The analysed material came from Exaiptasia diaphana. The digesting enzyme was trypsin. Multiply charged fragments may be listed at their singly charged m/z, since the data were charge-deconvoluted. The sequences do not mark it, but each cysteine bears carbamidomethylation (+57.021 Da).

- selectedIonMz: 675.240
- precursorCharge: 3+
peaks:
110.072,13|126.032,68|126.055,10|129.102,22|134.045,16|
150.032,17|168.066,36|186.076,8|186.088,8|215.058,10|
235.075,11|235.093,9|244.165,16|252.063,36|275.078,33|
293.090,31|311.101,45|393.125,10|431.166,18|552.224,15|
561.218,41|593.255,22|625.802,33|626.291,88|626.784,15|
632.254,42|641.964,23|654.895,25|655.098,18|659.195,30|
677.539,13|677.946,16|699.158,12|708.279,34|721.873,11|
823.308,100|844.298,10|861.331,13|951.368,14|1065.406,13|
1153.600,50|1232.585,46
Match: S[+79.9663]RS[+79.9663]PAANDNQDDSRDTD
Confidence in the match: very strong, 99%
Share of listed intensity explained: 34%
Bond coverage: 8 of 16
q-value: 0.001
Precursor neutral mass: 2022.698 Da
Order not shown by the fragments: S1-A5, A6-D8, S13-D15
Peak assignments:
y1 +D 134.05
y2 +T 235.09
y5 +SRD 593.26
y6 +D 708.28
y7 +D 823.31
y8 +Q 951.37
y9 +N 1065.41
b5 659.20
b3-H3PO4 393.13
b5-H3PO4 561.22
b6-H3PO4 632.25
b8-H3PO4 861.33
b8-H3PO4++ 431.17
b10-H3PO4++ 552.22